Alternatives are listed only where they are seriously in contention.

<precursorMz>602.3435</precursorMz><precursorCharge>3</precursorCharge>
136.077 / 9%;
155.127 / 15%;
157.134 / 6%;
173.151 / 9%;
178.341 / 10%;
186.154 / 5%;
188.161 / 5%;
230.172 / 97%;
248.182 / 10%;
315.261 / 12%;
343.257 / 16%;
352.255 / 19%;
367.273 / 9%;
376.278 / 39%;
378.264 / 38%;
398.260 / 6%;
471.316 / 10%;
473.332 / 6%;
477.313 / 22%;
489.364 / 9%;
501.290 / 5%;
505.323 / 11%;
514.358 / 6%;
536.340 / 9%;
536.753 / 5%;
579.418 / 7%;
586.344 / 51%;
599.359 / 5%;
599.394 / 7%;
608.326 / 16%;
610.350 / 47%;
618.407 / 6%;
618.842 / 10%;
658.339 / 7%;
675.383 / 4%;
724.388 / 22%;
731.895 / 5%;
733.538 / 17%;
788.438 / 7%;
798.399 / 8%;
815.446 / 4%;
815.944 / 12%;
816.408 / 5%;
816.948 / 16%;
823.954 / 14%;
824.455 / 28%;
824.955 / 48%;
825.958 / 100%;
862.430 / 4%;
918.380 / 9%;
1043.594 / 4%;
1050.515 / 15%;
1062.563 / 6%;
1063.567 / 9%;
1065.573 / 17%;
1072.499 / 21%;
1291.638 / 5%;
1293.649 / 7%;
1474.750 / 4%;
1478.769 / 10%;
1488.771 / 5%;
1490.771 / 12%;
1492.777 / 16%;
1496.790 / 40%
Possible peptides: {"[+229.1629]-IQDWYDK[+229.1629]K[+229.1629] with a sodium ion in place of a proton (+21.982 Da); the site is not settled": "probable, 90%"}
From protein: Keratin, type I cytoskeletal 9 (KRT9, P35527) | Location: 185-192 | Measured neutral mass: 1804.009 Da
Peak labels: 136.077 imm(Y) | 230.172 whole tag | 315.261 a1 | 343.257 b1 | 367.273 y2(2+) | 376.278 y1 | 471.316 b2 | 586.344 b3 | 610.350 y5(2+) | 658.339 int YD[+21.9819]K[+229.1629] | 731.895 y7(2+) | 733.538 y2 | 1072.499 b6

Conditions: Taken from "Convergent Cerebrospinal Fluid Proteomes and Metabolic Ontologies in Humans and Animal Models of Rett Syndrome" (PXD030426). Species in the dataset: Homo sapiens and Rattus norvegicus. The proteins underwent trypsin digestion. The fragmentation method was HCD, and the measurements were made on Orbitrap Fusion Lumos.